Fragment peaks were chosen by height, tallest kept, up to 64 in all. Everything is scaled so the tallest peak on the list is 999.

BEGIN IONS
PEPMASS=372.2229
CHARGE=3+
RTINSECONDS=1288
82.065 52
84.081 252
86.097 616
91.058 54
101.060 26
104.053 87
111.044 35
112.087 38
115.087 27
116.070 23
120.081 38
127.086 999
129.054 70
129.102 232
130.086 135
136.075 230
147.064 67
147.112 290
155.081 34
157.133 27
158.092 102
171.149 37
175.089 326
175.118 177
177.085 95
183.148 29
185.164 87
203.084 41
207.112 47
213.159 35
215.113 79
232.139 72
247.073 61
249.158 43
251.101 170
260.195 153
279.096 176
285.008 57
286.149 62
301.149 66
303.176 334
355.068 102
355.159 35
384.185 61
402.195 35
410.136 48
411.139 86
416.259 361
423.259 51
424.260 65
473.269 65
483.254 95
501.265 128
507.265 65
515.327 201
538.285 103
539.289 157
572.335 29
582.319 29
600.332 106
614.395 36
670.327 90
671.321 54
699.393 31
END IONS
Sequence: KGDTVVVIAGR
Certainty: 0.99
Monoisotopic mass: 1113.6506 Da | Share of listed intensity explained: 39% | Bonds covered: 8 of 10 | Protein match: Large ribosomal subunit protein uL24 (rplX, A0A0K2G9M7) | Location: 15-25 | Protein's organism: Nitrospira moscoviensis | Residues the ladder does not order: K1-D3
Peak labels: 84.08 -> Imm-K-NH3, 86.10 -> Imm-L/I, 112.09 -> Imm-R-NH3, 158.09 -> y_1-NH3, 175.12 -> y_1, 215.11 -> y_2-NH3, 232.14 -> y_2, 286.15 -> y_3-NH3, 301.15 -> b_3, 303.18 -> y_3, 384.19 -> b_4-H2O, 402.20 -> b_4, 416.26 -> y_4, 473.27 -> a_5, 483.25 -> b_5-H2O, 501.27 -> b_5, 515.33 -> y_5, 572.34 -> a_6, 582.32 -> b_6-H2O, 600.33 -> b_6, 614.40 -> y_6

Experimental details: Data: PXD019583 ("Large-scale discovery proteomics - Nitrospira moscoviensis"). The sample material stems from Nitrospira moscoviensis. Recorded for this sample: run type: fraction series; strain: M-1; genome: NZ_CP011801.1; material: cells; medium: NOB mineral salts medium with nitrite; setting: membrane bioreactor, steady state; extract: soluble protein fraction, high pH reversed-phase fractionated; fraction: high pH fraction 3. Enzymatic digestion was performed using trypsin. Measurements were performed with Q Exactive as the instrument.